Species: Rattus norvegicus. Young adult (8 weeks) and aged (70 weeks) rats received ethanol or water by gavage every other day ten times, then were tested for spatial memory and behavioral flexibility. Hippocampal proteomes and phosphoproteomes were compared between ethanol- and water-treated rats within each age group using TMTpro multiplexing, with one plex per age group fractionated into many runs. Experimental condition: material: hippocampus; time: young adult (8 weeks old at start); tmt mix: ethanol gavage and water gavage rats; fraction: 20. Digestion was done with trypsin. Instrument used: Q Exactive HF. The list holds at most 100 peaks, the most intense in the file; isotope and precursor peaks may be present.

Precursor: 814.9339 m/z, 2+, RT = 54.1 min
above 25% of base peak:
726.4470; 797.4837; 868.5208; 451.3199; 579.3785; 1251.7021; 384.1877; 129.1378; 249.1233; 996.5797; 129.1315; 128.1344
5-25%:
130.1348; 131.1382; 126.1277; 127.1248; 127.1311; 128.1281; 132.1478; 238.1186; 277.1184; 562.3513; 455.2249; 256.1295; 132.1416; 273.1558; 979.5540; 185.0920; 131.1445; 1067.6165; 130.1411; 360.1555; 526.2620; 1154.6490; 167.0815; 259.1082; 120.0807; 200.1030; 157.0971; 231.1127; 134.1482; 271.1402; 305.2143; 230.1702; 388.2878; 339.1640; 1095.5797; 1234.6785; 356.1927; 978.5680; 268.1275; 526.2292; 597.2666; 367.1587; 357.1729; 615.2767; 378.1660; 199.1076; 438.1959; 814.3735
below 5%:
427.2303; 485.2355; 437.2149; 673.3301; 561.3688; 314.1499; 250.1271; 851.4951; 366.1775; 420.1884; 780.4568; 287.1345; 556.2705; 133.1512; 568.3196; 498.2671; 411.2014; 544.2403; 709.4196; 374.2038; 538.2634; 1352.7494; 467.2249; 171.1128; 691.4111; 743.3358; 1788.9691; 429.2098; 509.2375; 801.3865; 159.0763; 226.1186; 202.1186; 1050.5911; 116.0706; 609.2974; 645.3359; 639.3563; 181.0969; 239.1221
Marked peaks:
| m/z | ion |
|---|---|
| 726.4470 | y3 |
| 797.4837 | y4 |
| 868.5208 | y5 |
| 451.3199 | y1 |
| 579.3785 | y2 |
| 1251.7021 | y9 |
| 384.1877 | internal-PSAQ |
| 129.1378 | tag reporter |
| 249.1233 | a2 |
| 996.5797 | y6 |
| 129.1315 | tag reporter |
| 128.1344 | tag reporter |
| 130.1348 | tag reporter |
| 131.1382 | tag reporter |
| 126.1277 | tag reporter |
| 127.1248 | tag reporter |
| 127.1311 | tag reporter |
| 128.1281 | tag reporter |
| 132.1478 | tag reporter |
| 238.1186 | internal-PSA-H2O |
| 277.1184 | b2 |
| 562.3513 | y2-NH3 |
| 455.2249 | internal-PSAQA |
| 256.1295 | internal-PSA |
| 132.1416 | tag reporter |
| 979.5540 | y6-NH3 |
| 185.0920 | internal-PS |
| 131.1445 | tag reporter |
| 1067.6165 | y7 |
| 130.1411 | tag reporter |
| 360.1555 | b3-H2O |
| 526.2620 | internal-PSAQAA |
| 1154.6490 | y8 |
| 167.0815 | internal-PS-H2O |
| 259.1082 | b2-H2O |
| 120.0807 | Imm-F |
| 200.1030 | internal-AQ |
| 157.0971 | internal-PS-CO |
| 134.1482 | tag reporter |
| 271.1402 | internal-AQA |
| 305.2143 | tag ion |
| 1234.6785 | y9-NH3 |
| 615.2767 | b6-H2O |
| 378.1660 | b3 |
| 199.1076 | internal-TP |
| 561.3688 | y2-H2O |
| 250.1271 | a2 isotope |
| 851.4951 | y5-NH3 |
| 780.4568 | y4-NH3 |
| 287.1345 | internal-SAQ |
| 133.1512 | tag reporter |
| 544.2403 | b5-H2O |
| 709.4196 | y3-NH3 |
| 1352.7494 | y10 |
| 171.1128 | internal-TP-CO |
| 743.3358 | b7-H2O |
| 159.0763 | internal-SA |
| 1050.5911 | y7-NH3 |
| 181.0969 | internal-TP-H2O |
| 239.1221 | internal-PSA-H2O isotope |
Proposed peptide: EFTPSAQAAFQK(tmtpro)
Estimated probability: 0.99
Also possible: nothing close
PTMs: a TMTpro tag on K12; Elemental formula: C68[13C]7H114N16[15N]2O22; Calculated mass: 1627.8531 Da; Precursor error: +0.1 ppm; Backbone bonds with an ion: 10 of 11; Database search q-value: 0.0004; Order not fixed by the main ion series: E1-F2